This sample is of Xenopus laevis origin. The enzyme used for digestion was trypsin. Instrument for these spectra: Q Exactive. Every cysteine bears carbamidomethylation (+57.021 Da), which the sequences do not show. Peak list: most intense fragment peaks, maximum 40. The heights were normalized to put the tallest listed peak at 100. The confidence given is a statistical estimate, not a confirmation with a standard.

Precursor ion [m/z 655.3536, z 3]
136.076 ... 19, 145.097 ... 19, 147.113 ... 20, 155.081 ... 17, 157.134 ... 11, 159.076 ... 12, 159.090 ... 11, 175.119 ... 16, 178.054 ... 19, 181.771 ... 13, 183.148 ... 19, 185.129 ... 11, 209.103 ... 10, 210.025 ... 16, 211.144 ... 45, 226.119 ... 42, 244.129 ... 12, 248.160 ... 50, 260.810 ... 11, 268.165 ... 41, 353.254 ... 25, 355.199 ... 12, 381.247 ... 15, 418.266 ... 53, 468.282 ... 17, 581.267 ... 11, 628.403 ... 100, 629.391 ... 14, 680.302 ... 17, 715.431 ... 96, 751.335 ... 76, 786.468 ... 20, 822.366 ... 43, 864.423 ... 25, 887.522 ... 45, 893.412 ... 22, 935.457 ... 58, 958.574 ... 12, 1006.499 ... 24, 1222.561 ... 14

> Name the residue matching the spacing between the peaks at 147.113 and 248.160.
Taking the difference yields 101.047, in agreement with threonine (T), residue mass 101.048.

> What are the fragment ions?
628.403  y6
715.431  y7
751.335  b7
935.457  b9
418.266  y4
248.160  y2
211.144  int PL
887.522  y9
226.119  int AAT-H2O
268.165  int PLG
864.423  b8
1006.499  b10
147.113  y1
786.468  y8
183.148  int PL-CO
680.302  b6
381.247  int PLGI
355.199  int SPLG
244.129  int AAT
159.076  int AS
185.129  int AL
157.134  int AL-CO
209.103  int HA

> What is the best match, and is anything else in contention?
LDQDHAALAAATASPLGITK (confidence 0.99)

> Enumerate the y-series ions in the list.
y1, y2, y4, y6, y7, y8 and y9.

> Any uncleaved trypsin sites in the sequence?
None.